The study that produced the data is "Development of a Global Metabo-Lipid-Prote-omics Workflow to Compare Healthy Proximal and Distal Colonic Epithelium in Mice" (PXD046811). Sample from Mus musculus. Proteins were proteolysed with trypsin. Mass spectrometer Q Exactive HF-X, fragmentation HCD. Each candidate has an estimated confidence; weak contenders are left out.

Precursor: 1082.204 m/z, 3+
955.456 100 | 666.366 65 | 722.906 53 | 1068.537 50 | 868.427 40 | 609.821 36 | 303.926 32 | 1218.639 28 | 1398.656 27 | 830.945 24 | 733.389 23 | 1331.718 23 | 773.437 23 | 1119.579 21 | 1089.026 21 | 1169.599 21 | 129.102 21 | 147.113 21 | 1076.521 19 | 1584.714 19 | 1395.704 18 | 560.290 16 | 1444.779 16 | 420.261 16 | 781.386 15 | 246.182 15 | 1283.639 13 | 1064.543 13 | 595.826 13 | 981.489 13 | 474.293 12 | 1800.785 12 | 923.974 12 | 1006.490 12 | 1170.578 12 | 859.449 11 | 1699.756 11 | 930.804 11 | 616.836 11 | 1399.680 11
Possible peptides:
- KKYPTDGSEIVLLTDGEDNTISSC(cam)FDLVK (prob. 0.99)
Modified residues: carbamidomethylation on C24; Theoretical neutral mass: 3243.5857 Da; Matched intensity: 87%; Backbone bonds with an ion: 21 of 28; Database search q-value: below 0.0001; Organism: Mus musculus
Fragment assignments:
* 955.456 = y8+
* 666.366 = b12++
* 722.906 = b13++
* 1068.537 = y9+
* 868.427 = y7+
* 609.821 = b11++
* 1218.639 = b11+
* 1398.656 = y12+
* 830.945 = b15++
* 733.389 = b6+
* 1331.718 = b12+
* 773.437 = b14++
* 1119.579 = b10+
* 1089.026 = b20++
* 1169.599 = y10+
* 129.102 = b2++
* 147.113 = y1+
* 1076.521 = precursor-NH3+++
* 1584.714 = y14+
* 560.290 = b10++
* 1444.779 = b13+
* 420.261 = b3+
* 781.386 = y6+
* 246.182 = y2+
* 1283.639 = y11+
* 981.489 = b18++
* 474.293 = y4+
* 1800.785 = y16+
* 923.974 = b17++
* 1006.490 = b9+
* 859.449 = b16++
* 1699.756 = y15+